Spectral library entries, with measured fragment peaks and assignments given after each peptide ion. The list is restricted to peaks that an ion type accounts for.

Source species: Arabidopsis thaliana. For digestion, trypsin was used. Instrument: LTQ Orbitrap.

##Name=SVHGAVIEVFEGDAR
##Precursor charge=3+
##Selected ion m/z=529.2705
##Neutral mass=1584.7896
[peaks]
[694.315,100] (y6)
[246.156,95] (y2)
[793.411,84] (b8)
[120.080,68] (Imm-F)
[418.204,66] (y4)
[551.296,59] (b6)
[547.245,52] (y5)
[452.227,40] (b5)
[664.376,40] (b7)
[892.486,28] (b9)
[175.118,23] (y1)
END
Reliability: 0.99

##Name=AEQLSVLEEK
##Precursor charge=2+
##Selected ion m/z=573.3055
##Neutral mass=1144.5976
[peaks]
[704.381,100] (y6)
[817.467,67] (y7)
[173.091,61] (a2)
[464.260,52] (y8-H2O++)
[329.146,51] (b3)
[518.282,47] (y4)
[928.499,42] (y8-NH3)
[945.522,40] (y8)
[201.087,36] (b2)
[276.156,36] (y2)
[258.144,33] (y2-H2O)
[617.348,26] (y5)
[405.199,24] (y3)
[147.112,16] (y1)
END
Reliability: 0.99

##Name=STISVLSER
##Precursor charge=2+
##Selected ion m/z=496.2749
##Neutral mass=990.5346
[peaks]
[690.378,100] (y6)
[504.275,44] (y4)
[803.458,37] (y7)
[603.345,26] (y5)
[487.265,15] (precursor-H2O++)
[175.119,12] (y1)
[161.091,12] (a2)
[391.191,11] (y3)
[189.086,11] (b2)
END
Reliability: 0.99